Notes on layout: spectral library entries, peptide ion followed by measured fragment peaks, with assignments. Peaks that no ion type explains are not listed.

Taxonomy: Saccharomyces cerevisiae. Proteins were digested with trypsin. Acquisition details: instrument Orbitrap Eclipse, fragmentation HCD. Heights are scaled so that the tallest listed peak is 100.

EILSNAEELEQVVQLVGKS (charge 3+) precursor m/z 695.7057
m/z 186.123: 100 GK internal,
m/z 200.138: 28 QV-CO internal,
m/z 201.121: 18 LS internal,
m/z 215.138: 86 a2,
m/z 228.134: 25 QV internal,
m/z 234.144: 21 y2,
m/z 243.133: 52 b2,
m/z 285.191: 23 VGK internal,
m/z 291.166: 80 y3,
m/z 338.204: 22 b3-H2O,
m/z 341.216: 39 VQL internal,
m/z 390.234: 39 y4,
m/z 503.321: 46 y5,
m/z 610.323: 38 b6-H2O,
m/z 614.346: 33 y6-NH3,
m/z 628.328: 39 b6,
m/z 631.373: 38 y6,
m/z 730.444: 77 y7,
m/z 829.516: 49 y8,
m/z 886.409: 68 b8,
m/z 957.576: 21 y9
Probability: 0.99

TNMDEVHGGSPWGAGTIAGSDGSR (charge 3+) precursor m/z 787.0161
m/z 159.075: 4 GT internal,
m/z 175.119: 5 y1,
m/z 216.097: 17 b2,
m/z 319.171: 19 y3,
m/z 521.231: 7 y5,
m/z 560.236: 4 y6-H2O,
m/z 578.252: 55 y6,
m/z 649.288: 100 y7,
m/z 666.326: 5 y14++,
m/z 684.784: 15 b13++,
m/z 720.301: 7 b14++,
m/z 748.813: 8 b15++,
m/z 762.370: 32 y8,
m/z 781.335: 5 parent-NH3+++,
m/z 790.328: 14 b16-H2O++,
m/z 835.383: 6 y18++,
m/z 863.413: 13 y9,
m/z 902.430: 7 y10-H2O,
m/z 920.440: 37 y10,
m/z 991.480: 10 y11,
m/z 1011.377: 6 b10-NH3,
m/z 1028.409: 20 b10,
m/z 1030.488: 10 y12-H2O,
m/z 1048.500: 23 y12,
m/z 1063.470: 5 y22-H2O++,
m/z 1311.545: 8 b12,
m/z 1368.573: 7 b13,
m/z 1579.645: 8 b16-H2O
Probability: 0.99